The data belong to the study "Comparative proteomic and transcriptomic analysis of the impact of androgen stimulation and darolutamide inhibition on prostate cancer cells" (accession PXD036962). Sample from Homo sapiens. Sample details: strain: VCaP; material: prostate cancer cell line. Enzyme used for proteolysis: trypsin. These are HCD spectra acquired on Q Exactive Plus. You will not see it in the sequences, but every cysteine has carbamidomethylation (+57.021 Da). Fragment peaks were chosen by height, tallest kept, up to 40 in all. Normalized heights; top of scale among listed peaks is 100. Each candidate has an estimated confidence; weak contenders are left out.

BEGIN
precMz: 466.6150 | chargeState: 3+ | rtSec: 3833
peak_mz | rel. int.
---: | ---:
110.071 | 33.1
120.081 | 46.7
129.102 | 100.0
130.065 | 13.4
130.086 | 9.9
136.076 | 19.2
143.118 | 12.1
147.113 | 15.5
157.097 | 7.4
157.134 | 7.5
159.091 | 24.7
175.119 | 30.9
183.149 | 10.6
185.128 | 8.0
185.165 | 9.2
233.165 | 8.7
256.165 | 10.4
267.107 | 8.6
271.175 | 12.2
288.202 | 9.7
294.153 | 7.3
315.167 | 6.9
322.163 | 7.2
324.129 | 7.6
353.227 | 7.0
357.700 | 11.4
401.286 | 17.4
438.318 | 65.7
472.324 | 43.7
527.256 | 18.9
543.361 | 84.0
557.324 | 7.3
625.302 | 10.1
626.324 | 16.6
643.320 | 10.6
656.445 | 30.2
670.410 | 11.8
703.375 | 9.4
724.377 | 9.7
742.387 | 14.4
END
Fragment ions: y1 +R 175.12; y2 +L 288.20; y3 +L 401.29; y4 +A 472.32; y5 +A 543.36; y6 +I 656.45; b5 643.32; b5++ 322.16; b6 +V 742.39; y2-NH3 271.18; b6-H2O 724.38; internal IA-CO 157.13; internal IA 185.13; internal IAA 256.17; internal HE 267.11; immonium H 110.07; immonium F 120.08
Suggested sequence: KFHETVIAALLR (prob. 99%)
Molecular formula: C65H108N18O16
Mass error: +2.9 ppm
Protein match: Ran-binding protein 6 (RANBP6, O60518)
Precursor neutral mass: 1396.823 Da